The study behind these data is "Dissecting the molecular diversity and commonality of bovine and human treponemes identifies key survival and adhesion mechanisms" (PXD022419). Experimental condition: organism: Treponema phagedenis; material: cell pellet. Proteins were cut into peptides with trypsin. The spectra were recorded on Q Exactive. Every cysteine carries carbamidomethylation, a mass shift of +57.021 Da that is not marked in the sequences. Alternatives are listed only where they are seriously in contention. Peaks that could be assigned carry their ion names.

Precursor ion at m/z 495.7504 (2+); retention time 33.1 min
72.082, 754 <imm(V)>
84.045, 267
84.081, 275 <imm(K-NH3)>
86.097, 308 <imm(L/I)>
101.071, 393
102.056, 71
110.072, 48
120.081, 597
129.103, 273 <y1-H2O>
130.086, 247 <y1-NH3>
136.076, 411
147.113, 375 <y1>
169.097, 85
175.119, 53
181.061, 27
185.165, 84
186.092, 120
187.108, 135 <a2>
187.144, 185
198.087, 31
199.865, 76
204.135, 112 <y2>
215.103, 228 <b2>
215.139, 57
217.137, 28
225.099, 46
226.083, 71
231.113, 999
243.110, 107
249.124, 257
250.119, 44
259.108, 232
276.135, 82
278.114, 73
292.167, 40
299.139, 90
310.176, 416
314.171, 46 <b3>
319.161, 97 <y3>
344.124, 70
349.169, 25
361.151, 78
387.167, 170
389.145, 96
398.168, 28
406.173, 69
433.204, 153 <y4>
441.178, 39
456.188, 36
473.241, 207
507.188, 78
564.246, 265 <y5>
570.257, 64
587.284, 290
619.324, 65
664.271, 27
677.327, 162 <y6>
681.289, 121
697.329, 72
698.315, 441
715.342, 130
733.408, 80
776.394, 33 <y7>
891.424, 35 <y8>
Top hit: VN(deam)VIMNDGK, very strong, 99%
Mods: deamidation on N2; Formula: C41H71N11O15S; Theoretical neutral mass: 989.4852 Da; Observed mass: 989.486 Da; Residues the ladder does not order: none